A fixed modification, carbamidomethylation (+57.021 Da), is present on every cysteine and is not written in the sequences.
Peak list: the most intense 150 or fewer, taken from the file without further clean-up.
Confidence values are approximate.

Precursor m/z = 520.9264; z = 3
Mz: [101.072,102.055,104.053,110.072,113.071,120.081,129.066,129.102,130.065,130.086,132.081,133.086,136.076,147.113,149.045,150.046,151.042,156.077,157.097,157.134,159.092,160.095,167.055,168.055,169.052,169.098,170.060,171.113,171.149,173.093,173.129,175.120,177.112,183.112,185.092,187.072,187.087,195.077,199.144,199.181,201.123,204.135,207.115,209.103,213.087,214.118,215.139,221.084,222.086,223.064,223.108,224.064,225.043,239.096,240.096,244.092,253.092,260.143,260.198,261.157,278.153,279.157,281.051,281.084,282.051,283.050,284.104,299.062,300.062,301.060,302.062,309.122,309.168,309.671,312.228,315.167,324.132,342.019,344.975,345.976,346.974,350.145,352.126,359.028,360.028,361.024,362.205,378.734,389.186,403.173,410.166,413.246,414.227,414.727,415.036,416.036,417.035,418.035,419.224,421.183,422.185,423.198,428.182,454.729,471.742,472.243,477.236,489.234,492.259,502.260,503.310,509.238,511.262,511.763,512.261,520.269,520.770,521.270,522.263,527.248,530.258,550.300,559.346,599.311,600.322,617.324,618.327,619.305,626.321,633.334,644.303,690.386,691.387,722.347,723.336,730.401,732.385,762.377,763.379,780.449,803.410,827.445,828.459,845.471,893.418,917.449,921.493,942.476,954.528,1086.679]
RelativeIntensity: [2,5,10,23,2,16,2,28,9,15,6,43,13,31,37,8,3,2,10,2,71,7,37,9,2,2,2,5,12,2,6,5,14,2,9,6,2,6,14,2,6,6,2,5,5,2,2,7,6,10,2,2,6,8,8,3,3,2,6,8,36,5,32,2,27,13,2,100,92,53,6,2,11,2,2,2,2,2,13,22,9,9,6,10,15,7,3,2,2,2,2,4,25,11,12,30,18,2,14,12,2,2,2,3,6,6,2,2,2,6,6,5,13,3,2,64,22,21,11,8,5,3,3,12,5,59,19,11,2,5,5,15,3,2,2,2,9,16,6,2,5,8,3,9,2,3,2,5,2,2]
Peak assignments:
y1+ +K: 147.113
y2+ +G: 204.135
y3+ +G: 261.157
y4+ +T: 362.205
y5+ +G: 419.224
y7+ +PT: 617.324
y7++: 309.168
y8+ +W: 803.410
y9+ +N: 917.449
b2+ +VG: 157.097
y1-NH3+: 130.086
y4-NH3++: 173.093
y6-H2O+: 502.260
y7-H2O+: 599.311
y15-H2O++: 722.347
b6-H2O+: 527.248
b7-H2O+: 626.321
a2+: 129.102
int GEG: 244.092
int TVN: 315.167
Imm-E: 102.055
Imm-W: 159.092
Imm-W isotope: 160.095
y7++ isotope: 309.671
y7+ isotope: 618.327
Leading candidate: VGEGTTVNWPTGTGGK (99%)
Modifications: none
Calculated monoisotopic mass: 1559.7580 Da
Matched intensity: 21%
Bonds covered: 9 of 15
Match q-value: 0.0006

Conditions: Proteolytic enzyme: trypsin. Spectra were acquired by HCD fragmentation; the instrument was Q Exactive HF.